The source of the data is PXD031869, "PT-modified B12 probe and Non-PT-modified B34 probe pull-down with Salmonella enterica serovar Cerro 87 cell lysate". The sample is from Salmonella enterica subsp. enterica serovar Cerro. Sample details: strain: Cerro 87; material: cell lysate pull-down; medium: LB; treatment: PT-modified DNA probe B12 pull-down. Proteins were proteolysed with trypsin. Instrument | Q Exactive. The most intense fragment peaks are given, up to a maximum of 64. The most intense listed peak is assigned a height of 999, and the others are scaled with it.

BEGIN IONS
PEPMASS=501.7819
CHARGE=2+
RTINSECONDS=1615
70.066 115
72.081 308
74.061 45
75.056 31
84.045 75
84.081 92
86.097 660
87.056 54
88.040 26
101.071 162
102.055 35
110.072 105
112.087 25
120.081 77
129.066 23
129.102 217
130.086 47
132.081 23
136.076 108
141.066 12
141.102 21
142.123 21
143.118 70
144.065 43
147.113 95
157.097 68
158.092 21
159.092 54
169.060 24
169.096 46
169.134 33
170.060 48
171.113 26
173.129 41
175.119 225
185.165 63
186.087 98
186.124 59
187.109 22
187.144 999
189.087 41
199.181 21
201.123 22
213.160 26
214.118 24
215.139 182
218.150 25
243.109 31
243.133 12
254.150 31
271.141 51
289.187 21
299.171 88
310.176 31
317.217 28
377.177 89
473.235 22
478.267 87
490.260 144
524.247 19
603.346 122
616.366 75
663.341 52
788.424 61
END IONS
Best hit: TLGQLISDR
Estimated probability: 99%
Modified residues: none
Elemental formula: C42H75N13O15
Monoisotopic mass: 1001.5506 Da
Explained intensity: 58%
Backbone bonds with an ion: 5 of 8
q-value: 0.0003
Observed mass: 1001.549 Da
Residues the ladder does not order: T1-L2, G3-Q4, S7-D8
Peak annotations: a1 74.061; Imm-Q-NH3 84.045; Imm-L/I 86.097; Imm-D 88.040; Imm-Q 101.071; Imm-R-NH3 112.087; internal LG-CO 143.118; y1-NH3 158.092; internal LG 171.113; internal IS-CO 173.129; y1 175.119; internal GQ 186.087; a2 187.144; internal IS 201.123; b2 215.139; b3-H2O 254.150; internal LGQ 299.171; y3 377.177; y4-NH3 473.235; y4 490.260; y5 603.346; y7 788.424